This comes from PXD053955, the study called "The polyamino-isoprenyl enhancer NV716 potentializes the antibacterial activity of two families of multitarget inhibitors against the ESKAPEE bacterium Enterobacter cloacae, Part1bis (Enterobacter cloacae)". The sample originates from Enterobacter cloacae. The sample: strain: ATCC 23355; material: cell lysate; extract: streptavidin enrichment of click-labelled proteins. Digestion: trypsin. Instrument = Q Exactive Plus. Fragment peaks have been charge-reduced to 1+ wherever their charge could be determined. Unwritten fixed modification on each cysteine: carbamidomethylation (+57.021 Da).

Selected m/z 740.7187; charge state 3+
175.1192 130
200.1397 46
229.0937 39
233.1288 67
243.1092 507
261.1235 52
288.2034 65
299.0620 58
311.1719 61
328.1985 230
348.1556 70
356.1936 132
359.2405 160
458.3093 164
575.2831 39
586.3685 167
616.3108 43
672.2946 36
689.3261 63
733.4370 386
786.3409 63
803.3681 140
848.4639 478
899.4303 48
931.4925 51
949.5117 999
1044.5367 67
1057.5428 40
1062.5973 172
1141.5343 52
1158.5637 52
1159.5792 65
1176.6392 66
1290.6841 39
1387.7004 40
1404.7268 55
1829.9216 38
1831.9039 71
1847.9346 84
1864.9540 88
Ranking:
#1 AGNLPYSLNNNLTDFQVAIR [99%]
Error: +0.4 ppm
Intensity explained: 86%
Backbone bonds with an ion: 15 of 19
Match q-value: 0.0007
From protein: DNA (cytosine-5-)-methyltransferase (HWQ14_02125, A0A7H8U9X6)
Taxon: Enterobacter cloacae
Observed mass: 2219.134 Da
Order not fixed by the main ion series: A1-N3, P5-Y6, S7-L8
Matched peaks: 175.1192 [y1+]; 229.0937 [internal NN]; 233.1288 [internal PY-CO]; 243.1092 [b3+]; 261.1235 [internal PY]; 288.2034 [y2+]; 328.1985 [a4+]; 348.1556 [internal PYS]; 356.1936 [b4+]; 359.2405 [y3+]; 458.3093 [y4+]; 575.2831 [internal PYSLN]; 586.3685 [y5+]; 616.3108 [b6+]; 689.3261 [internal PYSLNN]; 733.4370 [y6+]; 848.4639 [y7+]; 931.4925 [y8-H2O+]; 949.5117 [y8+]; 1062.5973 [y9+]; 1141.5343 [b11-NH3+]; 1158.5637 [b11+]; 1176.6392 [y10+]; 1290.6841 [y11+]; 1387.7004 [y12-NH3+]; 1404.7268 [y12+]; 1847.9346 [y16-NH3+]; 1864.9540 [y16+]